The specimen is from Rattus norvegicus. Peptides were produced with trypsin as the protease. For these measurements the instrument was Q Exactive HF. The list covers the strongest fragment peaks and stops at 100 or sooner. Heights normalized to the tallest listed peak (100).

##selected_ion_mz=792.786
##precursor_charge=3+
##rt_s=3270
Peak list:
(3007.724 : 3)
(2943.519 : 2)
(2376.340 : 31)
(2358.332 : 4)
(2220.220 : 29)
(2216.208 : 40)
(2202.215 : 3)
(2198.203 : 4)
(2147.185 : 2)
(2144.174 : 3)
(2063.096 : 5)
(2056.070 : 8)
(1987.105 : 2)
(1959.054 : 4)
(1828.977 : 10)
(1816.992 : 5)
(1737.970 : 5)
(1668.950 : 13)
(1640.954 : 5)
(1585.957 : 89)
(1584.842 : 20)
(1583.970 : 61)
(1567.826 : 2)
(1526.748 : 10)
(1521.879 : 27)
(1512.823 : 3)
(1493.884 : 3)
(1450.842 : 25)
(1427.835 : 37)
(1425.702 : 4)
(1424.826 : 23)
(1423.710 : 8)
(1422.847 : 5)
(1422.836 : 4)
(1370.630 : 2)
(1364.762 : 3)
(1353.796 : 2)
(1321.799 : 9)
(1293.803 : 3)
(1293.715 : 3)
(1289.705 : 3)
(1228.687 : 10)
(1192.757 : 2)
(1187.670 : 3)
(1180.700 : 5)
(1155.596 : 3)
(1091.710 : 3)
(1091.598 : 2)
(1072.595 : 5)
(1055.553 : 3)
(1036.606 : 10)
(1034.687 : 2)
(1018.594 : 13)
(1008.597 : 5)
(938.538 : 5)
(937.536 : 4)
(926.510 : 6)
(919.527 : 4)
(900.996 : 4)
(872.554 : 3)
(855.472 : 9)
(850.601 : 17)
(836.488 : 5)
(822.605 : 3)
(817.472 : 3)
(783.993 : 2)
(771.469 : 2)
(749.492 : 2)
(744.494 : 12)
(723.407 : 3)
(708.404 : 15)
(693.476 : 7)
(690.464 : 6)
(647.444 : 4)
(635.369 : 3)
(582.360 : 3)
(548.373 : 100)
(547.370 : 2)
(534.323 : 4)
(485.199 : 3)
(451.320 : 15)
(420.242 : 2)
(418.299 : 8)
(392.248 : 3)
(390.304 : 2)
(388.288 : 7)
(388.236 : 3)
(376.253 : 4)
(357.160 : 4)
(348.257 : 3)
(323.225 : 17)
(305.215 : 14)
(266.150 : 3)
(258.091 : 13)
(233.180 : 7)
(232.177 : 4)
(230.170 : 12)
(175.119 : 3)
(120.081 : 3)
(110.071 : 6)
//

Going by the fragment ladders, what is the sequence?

Precursor record: m/z 792.786 | charge 3+ | neutral mass 2375.336 Da.

y series read C-terminus first; origin at water plus a proton (19.018):
y1 451.320: +432.302 = K(+304.21)
y2 548.373: +97.053 = P
y3 708.404: +160.031 = C(+57.02)
y4 855.472: +147.068 = F
y5 926.510: +71.038 = A
y6 1055.553: +129.043 = E
y? 1526.748: +471.195 = a gap of unknown composition
y? 1959.054: +432.306 = K(+304.21)
Gap from the last y ion to MH+: 417.29 = L/I with the terminal +304.21

b series, read from the N-terminus, starting from a proton (1.007):
b1 418.299: +417.292 = L/I with the terminal +304.21
b2 850.601: +432.302 = K(+304.21)
b4 1034.687: +184.086 = a gap that fits P + S (order open)
b5 1091.710: +57.023 = G
b6 1192.757: +101.047 = T
b7 1321.799: +129.042 = E
b8 1450.842: +129.043 = E
b9 1521.879: +71.037 = A
b10 1668.950: +147.071 = F
b11 1828.977: +160.027 = C(+57.02)
The last b ion falls 529.36 short of MH+ minus water, which corresponds to a gap that fits K(+304.21) + P (order open)

Reading, N- to C-terminus: [TMTpro]-LK[TMTpro]<184.086>GTEEAFC[Carbamidomethyl]PK[TMTpro] (unresolved stretches are given as masses). Read L as L or I.

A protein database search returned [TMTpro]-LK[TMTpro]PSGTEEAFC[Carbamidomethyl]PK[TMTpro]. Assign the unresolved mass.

Gap 184.086 -> PS (184.085)
Whole peptide: calculated 2375.334 Da, measured 2375.336.

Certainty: secure
Labelled peaks:
548.373  y2
2376.340  prec
1521.879  b9
1450.842  b8
850.601  b2
708.404  y3
451.320  y1
305.215  cleaved tag
1668.950  b10
1526.748  y11
1828.977  b11
1321.799  b7
855.472  y4
418.299  b1
926.510  y5
1640.954  a10
1422.847  a8
1959.054  y12
1493.884  a9
1055.553  y6
120.081  immonium F
1293.803  a7
822.605  a2
1091.710  b5
390.304  a1
1192.757  b6
1034.687  b4